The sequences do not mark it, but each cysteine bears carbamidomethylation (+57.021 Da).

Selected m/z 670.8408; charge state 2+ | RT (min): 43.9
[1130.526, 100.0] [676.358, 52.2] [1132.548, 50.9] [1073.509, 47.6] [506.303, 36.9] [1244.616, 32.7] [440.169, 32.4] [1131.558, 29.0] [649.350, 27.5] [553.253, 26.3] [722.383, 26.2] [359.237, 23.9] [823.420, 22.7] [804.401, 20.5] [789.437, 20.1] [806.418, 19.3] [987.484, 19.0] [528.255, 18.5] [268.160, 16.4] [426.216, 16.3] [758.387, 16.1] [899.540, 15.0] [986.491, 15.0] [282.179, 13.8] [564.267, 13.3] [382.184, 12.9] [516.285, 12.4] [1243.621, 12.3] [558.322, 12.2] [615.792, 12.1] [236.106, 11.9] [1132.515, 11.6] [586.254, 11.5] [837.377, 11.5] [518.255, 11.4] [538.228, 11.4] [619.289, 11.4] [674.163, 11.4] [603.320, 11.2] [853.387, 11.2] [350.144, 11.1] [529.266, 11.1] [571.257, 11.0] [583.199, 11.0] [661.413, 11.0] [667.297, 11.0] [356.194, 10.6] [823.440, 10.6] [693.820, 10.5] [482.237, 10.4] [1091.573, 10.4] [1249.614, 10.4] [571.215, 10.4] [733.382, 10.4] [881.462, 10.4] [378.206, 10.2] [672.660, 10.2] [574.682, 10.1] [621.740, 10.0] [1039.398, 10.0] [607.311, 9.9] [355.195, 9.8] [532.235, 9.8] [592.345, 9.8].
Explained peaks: 359.237 [y3]; 506.303 [y4]; 722.383 [y6]; 823.440 [y7]; 986.491 [y8]; 1073.509 [y9]; 1130.526 [y10]; 1243.621 [y11]; 268.160 [b3]; 355.195 [b4]; 518.255 [b5]; 603.320 [y5-H2O]; 528.255 [y9-H2O^2]
Sequence: PLGSYTTDFLAR
Estimated confidence: 0.99
Monoisotopic mass: 1339.6772 Da
Mass error: -7.6 ppm
Explained intensity: 30%
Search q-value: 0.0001
Precursor neutral mass: 1339.667 Da

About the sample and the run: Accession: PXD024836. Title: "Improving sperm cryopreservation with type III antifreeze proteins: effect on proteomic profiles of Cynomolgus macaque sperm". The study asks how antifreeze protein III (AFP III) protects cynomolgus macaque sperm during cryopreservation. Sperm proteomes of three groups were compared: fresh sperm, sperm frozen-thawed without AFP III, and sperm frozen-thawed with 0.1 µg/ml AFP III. The sample: organism: Macaca fascicularis; material: sperm. Protease used: trypsin. Mass spectrometer used: timsTOF Pro.